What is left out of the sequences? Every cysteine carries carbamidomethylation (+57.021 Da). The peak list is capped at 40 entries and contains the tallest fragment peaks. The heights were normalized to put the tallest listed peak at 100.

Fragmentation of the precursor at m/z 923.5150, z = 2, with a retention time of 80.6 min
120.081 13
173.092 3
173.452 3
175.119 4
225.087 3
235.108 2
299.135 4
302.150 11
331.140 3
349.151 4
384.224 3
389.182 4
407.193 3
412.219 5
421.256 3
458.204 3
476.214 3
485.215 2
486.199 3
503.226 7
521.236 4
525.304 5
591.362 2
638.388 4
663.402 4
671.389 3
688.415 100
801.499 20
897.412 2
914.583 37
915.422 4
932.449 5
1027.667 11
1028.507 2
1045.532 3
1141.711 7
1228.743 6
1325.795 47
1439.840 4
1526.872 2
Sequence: ATFSNPSNILIPGLFVR
Estimated probability: 0.99
Mods: none
Elemental formula: C86H136N22O23
Monoisotopic mass: 1845.0149 Da
Matched intensity: 94%
Backbone bonds with an ion: 13 of 16
Order taken from the database: A1-T2, G13-L14, F15-V16
Annotation:
mz,ion
120.081,Imm-F
173.092,b2
175.119,y1
235.108,int FS
299.135,int SNP
302.150,b3-H2O
331.140,int FSN-H2O
349.151,int FSN
389.182,b4-H2O
407.193,b4
412.219,int PSNI
421.256,y3
503.226,b5-H2O
521.236,b5
525.304,int PSNIL
591.362,y5
638.388,int PSNILI
663.402,y12++
671.389,y6-NH3
688.415,y6
801.499,y7
914.583,y8
915.422,b9-NH3
932.449,b9
1027.667,y9
1028.507,b10-NH3
1045.532,b10
1141.711,y10
1228.743,y11
1325.795,y12
1439.840,y13
1526.872,y14

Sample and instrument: Species in the dataset: Sulfurospirillum multivorans and Sulfurospirillum cavolei NBRC 109482. Experimental condition: material: cells; extract: crude extract, short SDS gel cleanup. Protein cleavage by trypsin. Data were collected with HCD fragmentation on Orbitrap Fusion.